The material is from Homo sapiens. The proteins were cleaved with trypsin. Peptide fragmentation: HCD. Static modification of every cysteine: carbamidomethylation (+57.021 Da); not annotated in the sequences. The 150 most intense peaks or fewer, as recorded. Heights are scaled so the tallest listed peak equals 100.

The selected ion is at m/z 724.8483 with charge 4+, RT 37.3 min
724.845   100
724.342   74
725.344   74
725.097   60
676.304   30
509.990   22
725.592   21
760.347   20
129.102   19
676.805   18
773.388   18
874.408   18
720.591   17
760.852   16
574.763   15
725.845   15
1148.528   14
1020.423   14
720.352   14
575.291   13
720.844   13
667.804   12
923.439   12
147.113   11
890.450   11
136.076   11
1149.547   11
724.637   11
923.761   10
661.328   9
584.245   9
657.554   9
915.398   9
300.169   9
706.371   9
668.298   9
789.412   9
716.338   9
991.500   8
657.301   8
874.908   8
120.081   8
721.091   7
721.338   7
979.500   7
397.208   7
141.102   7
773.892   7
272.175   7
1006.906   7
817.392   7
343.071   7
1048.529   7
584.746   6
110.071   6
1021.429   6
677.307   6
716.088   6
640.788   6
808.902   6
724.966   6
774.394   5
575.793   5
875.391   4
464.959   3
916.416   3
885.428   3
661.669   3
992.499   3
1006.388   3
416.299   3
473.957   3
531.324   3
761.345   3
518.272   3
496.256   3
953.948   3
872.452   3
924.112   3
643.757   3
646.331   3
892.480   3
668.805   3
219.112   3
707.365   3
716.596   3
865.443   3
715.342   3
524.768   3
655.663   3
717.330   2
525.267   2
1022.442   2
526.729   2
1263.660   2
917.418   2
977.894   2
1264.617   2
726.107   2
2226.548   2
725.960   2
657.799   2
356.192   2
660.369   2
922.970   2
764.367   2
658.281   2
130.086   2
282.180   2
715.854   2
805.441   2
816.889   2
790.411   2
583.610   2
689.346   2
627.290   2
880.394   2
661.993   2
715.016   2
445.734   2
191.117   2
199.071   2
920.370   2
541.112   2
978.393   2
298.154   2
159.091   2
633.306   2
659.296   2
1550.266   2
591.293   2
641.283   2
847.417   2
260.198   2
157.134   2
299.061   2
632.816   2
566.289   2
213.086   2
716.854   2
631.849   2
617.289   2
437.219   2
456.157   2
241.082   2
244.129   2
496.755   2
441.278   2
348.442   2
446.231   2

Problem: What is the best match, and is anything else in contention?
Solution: KDNGEFSHHDLAPALDTGTTEEDRLK
Match confidence: 99%

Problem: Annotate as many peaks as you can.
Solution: 110.071 Imm-H | 120.081 Imm-F | 129.102 y(1)-18 | 130.086 y(1)-17 | 147.113 y(1) | 244.129 b(2) | 260.198 y(2) | 282.180 internal LAP | 397.208 internal DLAP | 416.299 y(3) | 437.219 y(7)-17(2+) | 445.734 y(7)(2+) | 446.231 y(7)(2+) isotope | 496.256 y(8)(2+) | 496.755 y(8)(2+) isotope | 524.768 y(9)(2+) | 525.267 y(9)(2+) isotope | 526.729 b(9)(2+) | 531.324 y(4) | 566.289 y(10)-18(2+) | 575.291 y(10)(2+) | 575.793 y(10)(2+) isotope | 584.245 b(10)(2+) | 584.746 b(10)(2+) isotope | 632.816 y(11)(2+) | 640.788 b(11)(2+) | 660.369 y(5) | 661.328 y(18)(3+) | 667.804 b(12)-17(2+) | 676.304 b(12)(2+) | 676.805 b(12)(2+) isotope | 677.307 b(12)(2+) 2nd isotope | 689.346 y(12)(2+) | 715.854 y(13)-18(2+) | 720.352 precursor-18(4+) | 720.591 precursor-17(4+) | 720.844 precursor-17(4+) isotope | 721.091 precursor-17(4+) 2nd isotope | 721.338 precursor-17(4+) 3rd isotope | 724.845 precursor(4+) | 725.097 precursor(4+) isotope | 725.344 precursor(4+) 2nd isotope | 725.592 precursor(4+) 3rd isotope | 760.347 b(14)(2+) | 760.852 b(14)(2+) isotope | 773.388 y(14)(2+) | 773.892 y(14)(2+) isotope | 774.394 y(14)(2+) 2nd isotope | 789.412 y(6) | 790.411 y(6) isotope | 808.902 y(15)(2+) | 816.889 b(15)(2+) | 865.443 y(16)(2+) | 872.452 y(7)-18 | 874.408 b(16)(2+) | 874.908 b(16)(2+) isotope | 890.450 y(7) | 915.398 b(8) | 916.416 b(17)-17(2+) | 922.970 y(17)(2+) | 923.439 y(25)(3+) | 991.500 y(8) | 992.499 y(8) isotope | 1048.529 y(9) | 1264.617 y(11)

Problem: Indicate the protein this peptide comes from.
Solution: Nuclear pore complex protein Nup107 (NUP107, P57740), residues 646 to 671.

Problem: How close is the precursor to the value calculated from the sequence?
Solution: The calculated m/z comes out at 724.8481, for an error of +0.2 ppm.